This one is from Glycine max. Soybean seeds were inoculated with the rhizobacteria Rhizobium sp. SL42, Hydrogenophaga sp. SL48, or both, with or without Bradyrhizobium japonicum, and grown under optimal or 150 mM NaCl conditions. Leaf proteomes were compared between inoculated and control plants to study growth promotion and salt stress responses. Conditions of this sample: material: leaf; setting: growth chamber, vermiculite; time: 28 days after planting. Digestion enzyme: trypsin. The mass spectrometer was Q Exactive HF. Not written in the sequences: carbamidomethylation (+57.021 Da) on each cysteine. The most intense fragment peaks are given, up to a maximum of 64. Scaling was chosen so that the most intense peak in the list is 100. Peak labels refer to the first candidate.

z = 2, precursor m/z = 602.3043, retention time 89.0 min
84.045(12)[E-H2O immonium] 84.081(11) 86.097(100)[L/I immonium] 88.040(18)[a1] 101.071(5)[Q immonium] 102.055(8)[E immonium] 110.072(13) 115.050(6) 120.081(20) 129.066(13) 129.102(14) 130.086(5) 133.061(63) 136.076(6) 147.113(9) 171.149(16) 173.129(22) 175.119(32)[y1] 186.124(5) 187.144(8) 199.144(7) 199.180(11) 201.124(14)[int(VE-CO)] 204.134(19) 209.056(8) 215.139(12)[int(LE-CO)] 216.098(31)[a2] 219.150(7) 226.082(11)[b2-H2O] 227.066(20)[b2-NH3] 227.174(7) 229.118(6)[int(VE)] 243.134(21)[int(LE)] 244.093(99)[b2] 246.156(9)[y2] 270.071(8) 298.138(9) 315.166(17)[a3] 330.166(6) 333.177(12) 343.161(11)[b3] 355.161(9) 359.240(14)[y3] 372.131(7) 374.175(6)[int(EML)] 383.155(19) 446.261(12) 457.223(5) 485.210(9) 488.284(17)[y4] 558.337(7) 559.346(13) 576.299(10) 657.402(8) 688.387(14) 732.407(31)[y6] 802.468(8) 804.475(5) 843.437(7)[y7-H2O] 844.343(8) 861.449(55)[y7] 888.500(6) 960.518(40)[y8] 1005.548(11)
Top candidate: DQVEMLEIAR - confident
Theoretical neutral mass: 1202.5965 Da | Error: -2.1 ppm | Backbone bonds with an ion: 7 of 9 | Precursor neutral mass: 1202.594 Da